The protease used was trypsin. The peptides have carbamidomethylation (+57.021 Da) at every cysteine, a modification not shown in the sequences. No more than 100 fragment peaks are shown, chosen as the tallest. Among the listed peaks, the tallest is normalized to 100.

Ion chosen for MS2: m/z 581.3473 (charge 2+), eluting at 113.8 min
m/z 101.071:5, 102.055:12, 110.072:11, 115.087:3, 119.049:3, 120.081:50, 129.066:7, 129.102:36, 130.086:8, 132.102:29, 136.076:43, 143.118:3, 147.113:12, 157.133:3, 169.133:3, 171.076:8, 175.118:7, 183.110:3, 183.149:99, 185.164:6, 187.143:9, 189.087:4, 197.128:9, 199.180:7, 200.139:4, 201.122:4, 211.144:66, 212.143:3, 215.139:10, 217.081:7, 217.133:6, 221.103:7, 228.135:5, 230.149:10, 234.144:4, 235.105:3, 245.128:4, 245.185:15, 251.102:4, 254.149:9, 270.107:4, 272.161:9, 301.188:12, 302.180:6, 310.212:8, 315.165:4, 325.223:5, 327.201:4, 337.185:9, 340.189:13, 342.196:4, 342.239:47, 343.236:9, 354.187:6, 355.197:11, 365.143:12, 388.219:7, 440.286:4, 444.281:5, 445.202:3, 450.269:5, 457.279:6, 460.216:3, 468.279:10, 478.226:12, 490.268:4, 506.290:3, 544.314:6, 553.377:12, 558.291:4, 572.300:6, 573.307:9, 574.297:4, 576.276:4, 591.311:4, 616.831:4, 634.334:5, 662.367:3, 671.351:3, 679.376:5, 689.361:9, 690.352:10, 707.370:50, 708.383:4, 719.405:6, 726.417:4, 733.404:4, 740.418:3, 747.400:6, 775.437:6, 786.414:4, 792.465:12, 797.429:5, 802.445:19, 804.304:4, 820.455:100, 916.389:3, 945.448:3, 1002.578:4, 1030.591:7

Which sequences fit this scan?
TKINSYIPIL, probability 99%

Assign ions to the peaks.
ion	m/z
b(7)	820.46
b(6)	707.37
y(3)	342.24
Imm-Y	136.08
y(1)	132.10
b(7)-H2O	802.45
y(2)	245.19
int(INSY)	478.23
a(7)	792.47
int(NSY)	365.14
b(2)	230.15
b(6)-NH3	690.35
b(6)-H2O	689.36
b(3)	343.24
b(9)	1030.59
b(6)++	354.19
b(5)	544.31
b(4)	457.28
b(3)-H2O	325.22
a(6)	679.38
int(INS)	315.17
b(2)-H2O	212.14

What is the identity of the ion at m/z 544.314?
m/z 544.314 is assigned as b(5), that is, the first 5 residues (TKINS), charge 1+.